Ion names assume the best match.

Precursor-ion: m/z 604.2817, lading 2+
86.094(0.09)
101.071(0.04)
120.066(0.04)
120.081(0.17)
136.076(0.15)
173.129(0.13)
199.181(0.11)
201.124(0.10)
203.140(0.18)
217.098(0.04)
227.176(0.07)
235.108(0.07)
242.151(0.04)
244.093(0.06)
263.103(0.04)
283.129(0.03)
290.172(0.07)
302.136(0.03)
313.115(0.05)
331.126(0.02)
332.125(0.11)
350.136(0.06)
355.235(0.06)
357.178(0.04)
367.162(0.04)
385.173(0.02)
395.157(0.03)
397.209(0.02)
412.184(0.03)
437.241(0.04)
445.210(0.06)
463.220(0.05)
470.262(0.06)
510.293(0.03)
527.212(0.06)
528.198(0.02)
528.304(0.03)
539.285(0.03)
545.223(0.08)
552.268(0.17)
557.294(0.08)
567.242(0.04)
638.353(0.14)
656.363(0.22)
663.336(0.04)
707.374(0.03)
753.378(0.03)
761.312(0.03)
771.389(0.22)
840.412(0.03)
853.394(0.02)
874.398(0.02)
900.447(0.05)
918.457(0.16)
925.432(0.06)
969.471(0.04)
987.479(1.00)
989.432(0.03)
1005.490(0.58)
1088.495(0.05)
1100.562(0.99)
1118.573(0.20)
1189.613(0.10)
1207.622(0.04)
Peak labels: {"y1": 120.07, "immonium F": 120.08, "immonium Y": 136.08, "a2": 173.13, "b2": 201.12, "y2": 283.13, "y3-H2O": 412.18, "y4-H2O": 527.21, "y4": 545.22, "b6": 663.34, "b8": 925.43, "y8-H2O": 989.43, "b9": 1088.50}
Proposed sequence: SLYEGIDFYT
Reliability: probable
Modified residues: none
Precursor error: +3.6 ppm
Explained intensity: 14%
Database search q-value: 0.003
Neutral mass: 1206.549 Da

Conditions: Sampled organism(s): Homo sapiens. Sample details: run type: fraction series; strain: SK-N-MC expressing HLA-A*02:01; material: cells; health: Ewing sarcoma; treatment: untreated; extract: HLA class I peptides (bb7.2 immunoprecipitation); fraction: 7. Take into account that no protease digestion was applied to these peptides. The measurements were made on Orbitrap Fusion.